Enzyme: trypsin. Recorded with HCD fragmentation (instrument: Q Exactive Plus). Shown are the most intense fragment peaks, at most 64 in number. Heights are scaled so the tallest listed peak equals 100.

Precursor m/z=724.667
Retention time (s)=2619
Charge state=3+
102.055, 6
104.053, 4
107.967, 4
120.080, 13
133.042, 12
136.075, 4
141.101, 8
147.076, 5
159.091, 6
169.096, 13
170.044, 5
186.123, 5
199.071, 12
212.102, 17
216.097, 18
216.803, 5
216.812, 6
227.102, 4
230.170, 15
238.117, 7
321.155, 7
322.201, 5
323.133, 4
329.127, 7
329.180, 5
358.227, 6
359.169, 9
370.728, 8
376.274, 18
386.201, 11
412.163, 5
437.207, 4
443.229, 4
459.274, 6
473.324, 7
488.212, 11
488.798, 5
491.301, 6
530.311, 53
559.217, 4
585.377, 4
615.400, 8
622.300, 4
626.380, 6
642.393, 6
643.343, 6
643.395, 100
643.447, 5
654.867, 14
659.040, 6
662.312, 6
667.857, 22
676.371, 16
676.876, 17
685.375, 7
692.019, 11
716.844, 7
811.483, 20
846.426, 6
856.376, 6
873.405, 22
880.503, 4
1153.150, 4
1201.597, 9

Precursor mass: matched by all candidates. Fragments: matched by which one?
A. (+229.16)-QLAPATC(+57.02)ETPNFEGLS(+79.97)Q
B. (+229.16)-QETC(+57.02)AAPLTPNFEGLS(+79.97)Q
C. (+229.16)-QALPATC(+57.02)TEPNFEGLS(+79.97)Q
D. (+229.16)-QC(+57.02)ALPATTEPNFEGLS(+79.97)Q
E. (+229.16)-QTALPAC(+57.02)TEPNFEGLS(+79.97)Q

E, peptide (+229.16)-QTALPAC(+57.02)TEPNFEGLS(+79.97)Q.

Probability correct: 0.99
Ion assignments: 102.055 -> Imm-E | 120.080 -> Imm-F | 133.042 -> Imm-C(cam) | 141.101 -> int PA-CO | 147.076 -> y1 | 169.096 -> int PA | 212.102 -> int PN | 216.097 -> y2-H3PO4 | 227.102 -> int EP | 230.170 -> intact tag | 329.127 -> int PAC(+57.02) | 329.180 -> y3-H3PO4 | 358.227 -> b1 | 359.169 -> int PNF | 386.201 -> y4-H3PO4 | 459.274 -> b2 | 488.212 -> int EPNF | 530.311 -> b3 | 559.217 -> int PAC(+57.02)TE | 615.400 -> a4 | 643.395 -> b4 | 662.312 -> y6-H3PO4 | 811.483 -> b6 | 873.405 -> y8-H3PO4 | 1201.597 -> b9